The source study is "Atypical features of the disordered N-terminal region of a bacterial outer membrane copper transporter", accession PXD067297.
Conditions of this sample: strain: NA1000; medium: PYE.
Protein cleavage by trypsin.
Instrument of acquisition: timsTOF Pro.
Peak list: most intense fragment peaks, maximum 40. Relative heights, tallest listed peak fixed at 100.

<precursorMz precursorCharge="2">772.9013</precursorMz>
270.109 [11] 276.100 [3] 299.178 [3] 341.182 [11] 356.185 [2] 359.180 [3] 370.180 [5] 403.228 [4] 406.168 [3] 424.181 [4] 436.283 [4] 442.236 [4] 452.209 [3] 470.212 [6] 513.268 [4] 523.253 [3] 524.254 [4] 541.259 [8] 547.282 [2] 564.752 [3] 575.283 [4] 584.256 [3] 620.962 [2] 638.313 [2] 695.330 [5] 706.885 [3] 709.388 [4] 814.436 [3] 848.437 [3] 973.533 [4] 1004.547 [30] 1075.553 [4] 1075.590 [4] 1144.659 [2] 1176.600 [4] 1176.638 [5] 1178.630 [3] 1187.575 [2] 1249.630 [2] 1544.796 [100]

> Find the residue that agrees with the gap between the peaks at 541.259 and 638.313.
The residue mass of proline (P) is 97.053, which matches the gap of 97.054.

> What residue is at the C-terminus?
Arginine (R).

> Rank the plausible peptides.
PGDVTAPVLYEVER
P(correct): 99%

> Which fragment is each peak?
- b3, 270.109
- y3, 403.228
- b5-H2O, 452.209
- a6, 513.268
- b6-H2O, 523.253
- b6, 541.259
- b7, 638.313
- y5, 695.330
- y8, 1004.547
- y9, 1075.590
- y10, 1176.638
- parent, 1544.796